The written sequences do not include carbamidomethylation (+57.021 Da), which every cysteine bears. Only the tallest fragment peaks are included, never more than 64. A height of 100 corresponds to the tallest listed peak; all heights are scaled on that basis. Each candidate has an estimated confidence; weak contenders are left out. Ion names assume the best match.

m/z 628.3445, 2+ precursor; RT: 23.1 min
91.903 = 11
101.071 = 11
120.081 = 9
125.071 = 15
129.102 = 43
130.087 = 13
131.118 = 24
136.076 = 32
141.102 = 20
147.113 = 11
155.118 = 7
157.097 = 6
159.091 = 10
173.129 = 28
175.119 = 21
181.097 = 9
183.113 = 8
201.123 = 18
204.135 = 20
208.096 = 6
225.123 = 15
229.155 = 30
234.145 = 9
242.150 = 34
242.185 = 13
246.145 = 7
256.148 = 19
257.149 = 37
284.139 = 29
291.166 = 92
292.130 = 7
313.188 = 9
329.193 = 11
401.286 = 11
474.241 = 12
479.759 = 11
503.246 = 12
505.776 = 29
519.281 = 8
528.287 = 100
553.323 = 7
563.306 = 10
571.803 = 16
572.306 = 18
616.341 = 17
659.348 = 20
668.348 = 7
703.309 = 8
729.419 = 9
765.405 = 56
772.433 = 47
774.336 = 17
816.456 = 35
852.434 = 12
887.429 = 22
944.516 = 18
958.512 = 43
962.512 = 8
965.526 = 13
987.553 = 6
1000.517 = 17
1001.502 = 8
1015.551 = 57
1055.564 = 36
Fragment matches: nothing assigned
Top candidate: unidentified
Measured neutral mass: 1254.674 Da

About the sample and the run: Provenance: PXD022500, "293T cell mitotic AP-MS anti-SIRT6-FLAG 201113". The sample was prepared from Homo sapiens. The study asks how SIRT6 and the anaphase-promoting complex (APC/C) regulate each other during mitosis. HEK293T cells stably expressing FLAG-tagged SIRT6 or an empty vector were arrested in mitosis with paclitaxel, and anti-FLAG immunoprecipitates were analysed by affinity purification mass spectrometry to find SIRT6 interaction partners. Digestion: trypsin. Instrument: Q Exactive HF, HCD.